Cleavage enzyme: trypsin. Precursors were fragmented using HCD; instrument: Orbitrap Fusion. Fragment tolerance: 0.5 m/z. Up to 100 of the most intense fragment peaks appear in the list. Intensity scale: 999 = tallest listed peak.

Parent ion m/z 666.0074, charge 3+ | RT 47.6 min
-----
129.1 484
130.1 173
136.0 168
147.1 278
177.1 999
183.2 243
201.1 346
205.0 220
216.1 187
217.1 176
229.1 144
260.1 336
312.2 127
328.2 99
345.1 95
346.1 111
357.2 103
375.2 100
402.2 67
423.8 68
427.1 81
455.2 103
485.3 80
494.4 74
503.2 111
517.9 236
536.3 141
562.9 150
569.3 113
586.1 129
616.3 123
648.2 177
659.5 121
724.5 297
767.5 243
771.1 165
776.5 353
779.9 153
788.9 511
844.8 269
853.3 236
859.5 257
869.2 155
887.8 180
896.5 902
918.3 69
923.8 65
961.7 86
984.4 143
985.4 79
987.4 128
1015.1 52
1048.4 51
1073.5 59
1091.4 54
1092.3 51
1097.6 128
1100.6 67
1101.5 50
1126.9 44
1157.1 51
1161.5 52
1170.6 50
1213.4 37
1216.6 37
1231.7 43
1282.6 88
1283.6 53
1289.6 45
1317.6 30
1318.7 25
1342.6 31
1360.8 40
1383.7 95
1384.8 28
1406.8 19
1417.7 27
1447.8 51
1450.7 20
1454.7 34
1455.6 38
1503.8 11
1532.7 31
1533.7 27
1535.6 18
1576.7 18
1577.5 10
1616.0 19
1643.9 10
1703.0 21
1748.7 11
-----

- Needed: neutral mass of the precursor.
  By the relation M = (m/z − 1.00728) × 3, M is 1995.000 Da.

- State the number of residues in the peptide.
  It has 17 residues.

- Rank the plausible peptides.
  1. GFSQESEMLKDQIKDLK [99%]

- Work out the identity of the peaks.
  129.1 [y1-H2O], 147.1 [y1], 177.1 [a2], 205.0 [b2], 260.1 [y2], 357.2 [y3-H2O], 375.2 [y3], 402.2 [b4-H2O], 494.4 [y8++], 503.2 [y4], 569.3 [b10++ or y14+++], 616.3 [y5 or y10++], 724.5 [y12++], 779.9 [y13-H2O++], 788.9 [y13++], 853.3 [y14++], 859.5 [y7], 869.2 [b15++], 896.5 [y15++ or b8], 987.4 [y8], 1100.6 [y9], 1101.5 [y9 iso1], 1231.7 [y10], 1360.8 [y11], 1447.8 [y12]

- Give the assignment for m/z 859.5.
  The identity of the m/z 859.5 peak is y7: the last 7 residues (DQIKDLK), charge 1+.

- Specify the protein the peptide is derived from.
  LOC100037176 protein (LOC100037176, A2VD69), residues 562 to 578.

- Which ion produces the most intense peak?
  You are looking at a2 at m/z 177.1, which corresponds to the first 2 residues (GF), charge 1+, minus CO.